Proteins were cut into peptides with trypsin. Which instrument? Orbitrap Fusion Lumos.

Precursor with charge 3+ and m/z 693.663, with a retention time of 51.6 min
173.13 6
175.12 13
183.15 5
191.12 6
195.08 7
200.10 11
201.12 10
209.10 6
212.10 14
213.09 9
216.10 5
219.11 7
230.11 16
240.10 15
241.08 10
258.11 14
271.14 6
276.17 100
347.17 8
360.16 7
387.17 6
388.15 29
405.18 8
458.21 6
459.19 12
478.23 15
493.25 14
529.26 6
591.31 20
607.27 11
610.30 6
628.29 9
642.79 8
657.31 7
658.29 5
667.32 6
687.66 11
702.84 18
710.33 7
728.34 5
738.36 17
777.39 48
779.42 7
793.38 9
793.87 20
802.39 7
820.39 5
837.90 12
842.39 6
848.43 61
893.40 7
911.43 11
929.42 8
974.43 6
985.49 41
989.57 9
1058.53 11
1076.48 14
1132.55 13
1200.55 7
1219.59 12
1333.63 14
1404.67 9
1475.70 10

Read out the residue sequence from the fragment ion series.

The precursor ion (m/z 693.663, charge 3+) has a neutral mass of 2077.967 Da.

y series, C-terminal residue first, counted from water plus a proton (19.018):
y1 175.12: +156.10 = R
y2 276.17: +101.05 = T
y4 478.23: +202.06 = possibly A + M, or C + V, or D + S (order not shown)
y5 591.31: +113.08 = L/I
y6 777.39: +186.08 = W
y7 848.43: +71.04 = A
y8 985.49: +137.06 = H
y9 1132.55: +147.06 = F
y10 1219.59: +87.04 = S
y11 1333.63: +114.04 = N
y12 1404.67: +71.04 = A
y13 1475.70: +71.03 = A
MH+ exceeds the last y ion by 603.27, corresponding to a stretch of undetermined residues

Reading from the N-terminal end, the b series starts at a proton (1.007):
b2 258.11: +257.10 = possibly A + W, or E + Q (order not shown)
b3 405.18: +147.07 = F

Joining the ladders at b 405.18 and y 1475.70: 199.10 = possibly A + Q (order not shown)

That gives [257.10 Da]F[199.10 Da]AANSFHAWL[202.06 Da]TR; these steps do not settle the rest. Mass does not tell L from I, so L stands for either.

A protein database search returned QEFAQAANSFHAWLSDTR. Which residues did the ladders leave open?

QE accounts for the 257.10 gap (calc. 257.101).
AQ accounts for the 199.10 gap (calc. 199.096).
SD accounts for the 202.06 gap (calc. 202.059).
Peptide mass: 2077.961 Da (calculated).

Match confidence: firm, 99%
Labelled peaks: 175.12 [y1] | 276.17 [y2] | 478.23 [y4] | 591.31 [y5] | 777.39 [y6] | 848.43 [y7] | 985.49 [y8] | 493.25 [y8^2+] | 1132.55 [y9] | 1219.59 [y10] | 610.30 [y10^2+] | 1333.63 [y11] | 667.32 [y11^2+] | 1404.67 [y12] | 702.84 [y12^2+] | 1475.70 [y13] | 738.36 [y13^2+] | 802.39 [y14^2+] | 837.90 [y15^2+] | 911.43 [y16^2+] | 258.11 [b2] | 405.18 [b3] | 793.38 [y14-18^2+] | 793.87 [y14-17^2+] | 240.10 [b2-18] | 241.08 [b2-17] | 387.17 [b3-18] | 388.15 [b3-17] | 458.21 [b4-18] | 459.19 [b4-17] | 657.31 [b6-18] | 658.29 [b6-17] | 728.34 [b7-18] | 842.39 [b8-18] | 929.42 [b9-18] | 1076.48 [b10-18] | 607.27 [b11-18^2+] | 642.79 [b12-18^2+] | 893.40 [b16-18^2+] | 230.11 [a2] | 687.66 [parent-18^3+] | 173.13 [LS-28 internal] | 191.12 [FA-28 internal] | 200.10 [AQ internal] | 201.12 [LS internal] | 209.10 [HA internal] | 219.11 [FA internal] | 271.14 [AQA internal] | 347.17 [FAQ internal]